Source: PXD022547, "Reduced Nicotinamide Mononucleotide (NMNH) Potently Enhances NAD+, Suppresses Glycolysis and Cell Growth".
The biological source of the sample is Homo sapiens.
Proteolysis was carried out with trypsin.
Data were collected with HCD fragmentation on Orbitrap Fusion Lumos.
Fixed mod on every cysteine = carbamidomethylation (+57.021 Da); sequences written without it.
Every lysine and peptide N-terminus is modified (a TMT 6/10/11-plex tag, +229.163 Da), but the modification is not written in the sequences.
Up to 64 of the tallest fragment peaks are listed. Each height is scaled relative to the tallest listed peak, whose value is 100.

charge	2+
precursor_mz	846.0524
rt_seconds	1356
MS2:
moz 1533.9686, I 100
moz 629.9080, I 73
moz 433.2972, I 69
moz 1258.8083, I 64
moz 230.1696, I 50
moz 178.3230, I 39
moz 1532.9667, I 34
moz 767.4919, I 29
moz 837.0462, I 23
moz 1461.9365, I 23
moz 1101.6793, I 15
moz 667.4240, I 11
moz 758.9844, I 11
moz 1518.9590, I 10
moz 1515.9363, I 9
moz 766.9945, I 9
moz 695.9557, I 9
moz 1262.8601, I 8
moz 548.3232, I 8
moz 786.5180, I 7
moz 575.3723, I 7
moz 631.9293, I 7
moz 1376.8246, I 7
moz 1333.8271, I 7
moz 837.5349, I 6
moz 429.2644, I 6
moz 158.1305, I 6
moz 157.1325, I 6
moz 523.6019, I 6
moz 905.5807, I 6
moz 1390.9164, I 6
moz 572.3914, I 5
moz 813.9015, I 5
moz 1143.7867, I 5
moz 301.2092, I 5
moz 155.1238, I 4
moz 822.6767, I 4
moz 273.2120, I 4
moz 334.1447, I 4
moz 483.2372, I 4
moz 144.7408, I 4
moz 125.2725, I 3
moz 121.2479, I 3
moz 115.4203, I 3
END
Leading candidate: AQKKDGK
Chance of being right: 0.99
Elemental formula: C64[13C]16H139N15[15N]4O19; Theoretical neutral mass: 1690.0913 Da; Precursor mass error: -0.6 ppm; Explained intensity: 50%; Cleavages seen: 5 of 6; Precursor neutral mass: 1690.090 Da
Peak labels:
- y2, 433.2972
- y3, 548.3232
- y4, 905.5807
- y5, 1262.8601
- y5++, 631.9293
- y6, 1390.9164
- y6++, 695.9557
- b1, 301.2092
- b2, 429.2644
- b3, 786.5180
- b4, 1143.7867
- b4++, 572.3914
- b5, 1258.8083
- b5++, 629.9080
- a1, 273.2120
- precursor-H2O++, 837.0462
- precursor-NH3++, 837.5349
- whole tag, 230.1696